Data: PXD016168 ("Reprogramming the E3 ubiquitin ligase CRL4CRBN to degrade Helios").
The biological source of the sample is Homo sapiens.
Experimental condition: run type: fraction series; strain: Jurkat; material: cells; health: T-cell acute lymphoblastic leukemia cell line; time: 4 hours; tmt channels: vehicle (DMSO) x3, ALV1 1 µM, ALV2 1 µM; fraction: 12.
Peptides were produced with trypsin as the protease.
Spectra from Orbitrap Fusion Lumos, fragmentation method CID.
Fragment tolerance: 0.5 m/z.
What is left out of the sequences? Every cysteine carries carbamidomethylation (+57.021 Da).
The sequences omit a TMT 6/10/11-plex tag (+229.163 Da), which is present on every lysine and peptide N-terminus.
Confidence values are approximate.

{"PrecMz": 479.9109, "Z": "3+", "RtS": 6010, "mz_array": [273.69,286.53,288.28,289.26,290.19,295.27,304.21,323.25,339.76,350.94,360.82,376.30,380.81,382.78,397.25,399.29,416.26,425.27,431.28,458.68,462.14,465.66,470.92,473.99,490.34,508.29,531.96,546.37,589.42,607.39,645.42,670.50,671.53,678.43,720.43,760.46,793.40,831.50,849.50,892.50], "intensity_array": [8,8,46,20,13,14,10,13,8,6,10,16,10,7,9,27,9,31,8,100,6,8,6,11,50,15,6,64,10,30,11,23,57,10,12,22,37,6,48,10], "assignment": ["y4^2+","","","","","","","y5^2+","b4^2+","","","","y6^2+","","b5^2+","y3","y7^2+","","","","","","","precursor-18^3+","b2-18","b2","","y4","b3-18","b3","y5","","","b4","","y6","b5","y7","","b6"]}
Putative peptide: MM(+15.99)VADVFSHR, 50%; else M(+15.99)MVADVFSHR, 45%
Localization is not certain.
Source protein: Ubiquitin carboxyl-terminal hydrolase 11 (USP11, P51784)
Location: 540-549
Protein's organism: Homo sapiens
Observed mass: 1436.711 Da